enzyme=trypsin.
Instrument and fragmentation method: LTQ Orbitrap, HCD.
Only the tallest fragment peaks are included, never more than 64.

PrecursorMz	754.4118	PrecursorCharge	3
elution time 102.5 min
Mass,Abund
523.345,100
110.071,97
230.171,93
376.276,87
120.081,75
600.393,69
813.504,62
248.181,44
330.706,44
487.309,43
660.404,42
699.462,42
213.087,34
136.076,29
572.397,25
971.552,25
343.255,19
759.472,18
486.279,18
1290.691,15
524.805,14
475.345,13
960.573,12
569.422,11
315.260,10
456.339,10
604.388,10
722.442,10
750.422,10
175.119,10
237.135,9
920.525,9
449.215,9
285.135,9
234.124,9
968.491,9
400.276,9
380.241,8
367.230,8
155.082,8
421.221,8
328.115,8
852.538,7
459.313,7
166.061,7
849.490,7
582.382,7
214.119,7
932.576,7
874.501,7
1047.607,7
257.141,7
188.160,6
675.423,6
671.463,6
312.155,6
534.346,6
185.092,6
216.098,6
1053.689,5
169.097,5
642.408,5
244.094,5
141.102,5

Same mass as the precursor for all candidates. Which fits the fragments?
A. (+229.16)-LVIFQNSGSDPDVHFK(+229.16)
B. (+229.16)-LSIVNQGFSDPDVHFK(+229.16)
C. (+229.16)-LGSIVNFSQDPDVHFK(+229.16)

C
Matched b and y ions by option: 11 for A, 11 for B and 18 for C.

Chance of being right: 0.90
Peaks accounted for:
y2 523.345
immonium H 110.071
whole tag 230.171
y1 376.276
immonium F 120.081
b4 600.393
b6 813.504
y3^2+ 330.706
b3 487.309
y3 660.404
b5 699.462
int. DP 213.087
a4 572.397
y6 971.552
b1 343.255
y4 759.472
y6^2+ 486.279
b10 1290.691
b7 960.573
a1 315.260
int. VH 237.135
int. PDVH 449.215
int. HF 285.135
b2 400.276
y4^2+ 380.241
int. DPD 328.115
a3 459.313
b4-H2O 582.382
int. VN 214.119
a7 932.576
y5 874.501
b8 1047.607
int. HF-CO 257.141
a5 671.463
int. PDV 312.155
int. DP-CO 185.092
int. SQ 216.098
int. QD 244.094